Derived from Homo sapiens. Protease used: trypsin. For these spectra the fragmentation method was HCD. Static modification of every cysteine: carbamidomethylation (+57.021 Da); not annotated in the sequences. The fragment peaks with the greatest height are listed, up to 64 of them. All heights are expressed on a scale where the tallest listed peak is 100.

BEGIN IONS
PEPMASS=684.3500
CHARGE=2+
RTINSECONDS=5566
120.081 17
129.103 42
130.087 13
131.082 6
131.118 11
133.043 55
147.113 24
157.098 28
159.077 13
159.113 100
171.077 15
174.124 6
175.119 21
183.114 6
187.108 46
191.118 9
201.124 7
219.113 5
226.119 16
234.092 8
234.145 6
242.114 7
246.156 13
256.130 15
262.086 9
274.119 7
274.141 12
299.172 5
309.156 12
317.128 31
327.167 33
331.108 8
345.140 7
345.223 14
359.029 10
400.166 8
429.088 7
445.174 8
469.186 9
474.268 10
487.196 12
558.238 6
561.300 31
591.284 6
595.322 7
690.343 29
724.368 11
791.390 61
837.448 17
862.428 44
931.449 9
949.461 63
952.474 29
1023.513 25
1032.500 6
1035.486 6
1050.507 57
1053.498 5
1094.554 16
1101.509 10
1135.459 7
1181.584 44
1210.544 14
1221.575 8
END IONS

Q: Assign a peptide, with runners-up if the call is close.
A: SVSAADIERYEK (prob. 0.90)

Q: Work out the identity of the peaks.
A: 147.113 (y1), 595.322 (y4), 724.368 (y5), 837.448 (y6), 952.474 (y7), 1023.513 (y8), 1094.554 (y9), 1181.584 (y10), 187.108 (b2), 274.141 (b3), 1221.575 (b11), 129.103 (y1-H2O), 130.087 (y1-NH3), 256.130 (b3-H2O), 327.167 (b4-H2O), 159.113 (a2), 345.140 (internal-SAAD)

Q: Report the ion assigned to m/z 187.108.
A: The peak at m/z 187.108 is the ion b2, which here means the first 2 residues (SV), charge 1+.

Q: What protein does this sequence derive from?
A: Katanin p60 ATPase-containing subunit A1 (KATNA1, O75449), residues 472 to 483.

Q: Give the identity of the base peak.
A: The ion at m/z 159.113 is a2, corresponding to the first 2 residues (SV), charge 1+, minus CO.